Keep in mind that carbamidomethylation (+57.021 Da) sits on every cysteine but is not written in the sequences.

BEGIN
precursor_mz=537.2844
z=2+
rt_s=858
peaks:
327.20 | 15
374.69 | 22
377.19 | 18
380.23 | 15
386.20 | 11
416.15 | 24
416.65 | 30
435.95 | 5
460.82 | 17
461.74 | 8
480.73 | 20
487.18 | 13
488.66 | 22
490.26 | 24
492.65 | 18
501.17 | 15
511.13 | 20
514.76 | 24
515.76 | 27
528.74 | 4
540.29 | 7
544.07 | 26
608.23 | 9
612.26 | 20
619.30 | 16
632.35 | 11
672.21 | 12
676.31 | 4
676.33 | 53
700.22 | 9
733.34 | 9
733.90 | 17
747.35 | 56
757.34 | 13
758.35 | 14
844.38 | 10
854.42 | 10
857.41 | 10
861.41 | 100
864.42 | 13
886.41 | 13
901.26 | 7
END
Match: LVNAGEESVR
Reliability: very strong
Formula: C44H76N14O17; Precursor mass error: +2.8 ppm; Share of listed intensity explained: 39%; Bond coverage: 6 of 9; Taxon: Caulobacter vibrioides; Termini: one end was not made by the enzyme; Residues the ladder does not order: E7-R10
Assignments: 327.20 is b3 | 380.23 is b4-H2O | 480.73 is y9^2+ | 490.26 is y4 | 619.30 is y5 | 676.33 is y6 | 747.35 is y7 | 844.38 is y8-NH3 | 861.41 is y8

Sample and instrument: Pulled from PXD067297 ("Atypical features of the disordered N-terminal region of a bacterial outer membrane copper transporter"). The specimen is from Caulobacter vibrioides NA1000. Protease for the digest: trypsin. Instrument = timsTOF Pro.